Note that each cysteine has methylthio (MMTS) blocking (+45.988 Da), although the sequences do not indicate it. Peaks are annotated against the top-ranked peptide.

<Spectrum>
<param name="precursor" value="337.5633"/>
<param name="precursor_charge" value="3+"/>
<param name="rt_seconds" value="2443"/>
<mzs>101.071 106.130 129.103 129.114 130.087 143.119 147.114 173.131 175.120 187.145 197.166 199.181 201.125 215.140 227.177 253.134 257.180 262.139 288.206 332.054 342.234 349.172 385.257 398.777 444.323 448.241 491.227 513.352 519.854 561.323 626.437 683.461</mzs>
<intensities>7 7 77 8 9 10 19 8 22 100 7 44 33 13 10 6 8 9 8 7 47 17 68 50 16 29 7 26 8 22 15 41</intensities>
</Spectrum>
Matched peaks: 129.114 = imm. R | 175.120 = y1 | 187.145 = a2 | 199.181 = int. LL-CO | 215.140 = b2 | 227.177 = int. LL | 257.180 = y4^2 | 288.206 = y2 | 342.234 = y6^2 | 385.257 = y3 | 398.777 = y7^2 | 513.352 = y4 | 626.437 = y5 | 683.461 = y6
Proposed sequence: TLLGLKPLR
Match confidence: 0.99
Chemical formula: C47H87N13O11
Theoretical neutral mass: 1009.6648 Da
Precursor error: +3.2 ppm
Bonds covered: 7 of 8
Protein: Phosphatidylethanolamine N-methyltransferase (CHO2, P05374)
Protein positions: 587-595
Protein's organism: Saccharomyces cerevisiae
Observed mass: 1009.668 Da
Stretches of unproven order: T1-L2

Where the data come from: In terms of species, the sample is from Saccharomyces cerevisiae. Recorded for this sample: material: mitochondria; method: Orbitrap Exploris 480, DDA positive mode. enzyme=trypsin.